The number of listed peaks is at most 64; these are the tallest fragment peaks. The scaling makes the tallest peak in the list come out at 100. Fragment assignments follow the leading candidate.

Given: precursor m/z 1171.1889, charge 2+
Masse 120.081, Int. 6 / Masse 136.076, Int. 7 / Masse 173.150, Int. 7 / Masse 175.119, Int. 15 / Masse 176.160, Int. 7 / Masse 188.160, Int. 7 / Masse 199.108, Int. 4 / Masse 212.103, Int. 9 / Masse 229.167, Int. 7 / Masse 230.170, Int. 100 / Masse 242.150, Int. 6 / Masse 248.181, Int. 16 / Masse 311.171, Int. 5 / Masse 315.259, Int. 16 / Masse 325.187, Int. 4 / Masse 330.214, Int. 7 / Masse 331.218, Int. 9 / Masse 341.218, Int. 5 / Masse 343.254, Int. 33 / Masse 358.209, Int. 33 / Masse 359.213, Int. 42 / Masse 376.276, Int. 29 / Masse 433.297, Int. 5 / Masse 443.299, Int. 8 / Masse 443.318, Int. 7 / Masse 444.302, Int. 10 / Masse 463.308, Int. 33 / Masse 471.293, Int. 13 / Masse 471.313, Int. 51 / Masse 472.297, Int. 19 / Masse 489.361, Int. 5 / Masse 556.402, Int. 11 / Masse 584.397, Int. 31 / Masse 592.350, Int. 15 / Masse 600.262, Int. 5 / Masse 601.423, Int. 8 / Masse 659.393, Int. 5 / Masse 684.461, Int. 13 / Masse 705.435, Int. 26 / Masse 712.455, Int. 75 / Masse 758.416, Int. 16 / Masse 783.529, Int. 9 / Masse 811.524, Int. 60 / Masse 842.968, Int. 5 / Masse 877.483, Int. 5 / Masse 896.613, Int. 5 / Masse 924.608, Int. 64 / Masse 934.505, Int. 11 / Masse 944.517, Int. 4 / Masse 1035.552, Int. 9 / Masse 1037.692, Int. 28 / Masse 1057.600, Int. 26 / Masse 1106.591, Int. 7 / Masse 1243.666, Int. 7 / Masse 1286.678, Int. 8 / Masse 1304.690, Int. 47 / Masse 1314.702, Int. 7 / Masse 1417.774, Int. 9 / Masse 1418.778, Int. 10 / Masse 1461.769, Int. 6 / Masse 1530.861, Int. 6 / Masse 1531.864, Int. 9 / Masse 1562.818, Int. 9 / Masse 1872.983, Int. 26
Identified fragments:
- 376.28: y1
- 463.31: y2
- 592.35: y3
- 705.44: y4
- 877.48: y6
- 934.51: y7
- 1035.55: y8
- 1106.59: y9
- 1304.69: y11
- 1417.77: y12
- 1530.86: y13
- 343.25: b1
- 471.31: b2
- 584.40: b3
- 712.46: b4
- 811.52: b5
- 924.61: b6
- 1037.69: b7
- 1286.68: y11-H2O
- 315.26: a1
- 443.32: a2
- 556.40: a3
- 684.46: a4
- 783.53: a5
- 896.61: a6
- 199.11: int(PT)
- 242.15: int(QL)
- 341.22: int(LQV)
- 230.17: whole tag
- 1418.78: y12+i
- 1531.86: y13+i
Possible sequences: {"[+229.1629]-LQLQVLLPTATGGDIESK[+229.1629]": "almost certain, 99%"}
PTMs: a TMT 6/10/11-plex tag on the N-terminus and a TMT 6/10/11-plex tag on K18; Intensity explained: 67%; Bond coverage: 15 of 17; Protein: Metallo-beta-lactamase domain-containing protein (Synpcc7942_0805, Q31Q32); Taxon: Synechococcus elongatus; Stretches of unproven order: P8-T9, G13-D14

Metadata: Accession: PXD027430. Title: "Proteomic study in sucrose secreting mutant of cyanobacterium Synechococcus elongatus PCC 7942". organism=Synechococcus elongatus PCC 7942 = FACHB-805. Sample details: strain: PCC 7942. Protein cleavage by trypsin. Run on Q Exactive HF.